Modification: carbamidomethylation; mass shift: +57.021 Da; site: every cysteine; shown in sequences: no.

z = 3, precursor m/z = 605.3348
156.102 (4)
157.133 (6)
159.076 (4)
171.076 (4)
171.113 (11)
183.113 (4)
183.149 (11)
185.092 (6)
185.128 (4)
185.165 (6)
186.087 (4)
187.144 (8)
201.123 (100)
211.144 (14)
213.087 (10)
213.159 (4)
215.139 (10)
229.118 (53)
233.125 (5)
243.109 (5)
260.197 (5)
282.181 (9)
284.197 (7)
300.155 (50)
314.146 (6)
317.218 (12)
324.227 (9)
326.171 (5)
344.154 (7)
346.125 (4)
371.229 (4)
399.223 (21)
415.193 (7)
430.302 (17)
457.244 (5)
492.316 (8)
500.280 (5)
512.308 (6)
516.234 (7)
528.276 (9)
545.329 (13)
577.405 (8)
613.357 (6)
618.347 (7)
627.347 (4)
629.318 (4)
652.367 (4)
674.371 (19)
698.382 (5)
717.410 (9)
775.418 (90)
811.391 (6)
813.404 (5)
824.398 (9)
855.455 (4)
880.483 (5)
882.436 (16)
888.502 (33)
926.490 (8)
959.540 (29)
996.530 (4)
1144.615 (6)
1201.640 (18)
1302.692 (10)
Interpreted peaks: 201.123 = a2 | 775.418 = y7 | 229.118 = b2 | 300.155 = b3 | 888.502 = y8 | 959.540 = y9 | 399.223 = b4 | 674.371 = y6 | 1201.640 = y12 | 430.302 = y4 | 545.329 = y5 | 317.218 = y3 | 171.113 = internal AV | 1302.692 = y13 | 215.139 = internal LT | 926.490 = b10 | 187.144 = internal LT-CO | 284.197 = internal IAV | 344.154 = internal TGGQ | 1144.615 = y11 | 314.146 = internal GGQA | 512.308 = b5 | 185.165 = internal VL-CO | 157.133 = internal IA-CO | 613.357 = b6 | 243.109 = internal GGQ | 260.197 = y2 | 371.229 = a4 | 346.125 = internal TED | 186.087 = internal GQ | 185.128 = internal IA | 855.455 = b9 | 213.159 = internal VL | 652.367 = b7-H2O | 159.076 = internal TG
Leading candidate: DIAVLTGGQAITEDLGIK [confident, 99%]
Formula: C79H136N20O28 | Error: -0.4 ppm | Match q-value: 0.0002 | From protein: Chaperonin GroEL (groEL, O67943) | Observed mass: 1812.983 Da | Specificity: one end was not made by the enzyme | Order taken from the database: D1-I2, G8-Q9, I17-K18

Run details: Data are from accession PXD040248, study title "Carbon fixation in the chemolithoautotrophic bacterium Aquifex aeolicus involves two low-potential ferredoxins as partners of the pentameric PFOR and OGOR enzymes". The sample is from Aquifex aeolicus. The proteins were cleaved with trypsin. Fragmentation: HCD; instrument: Q Exactive.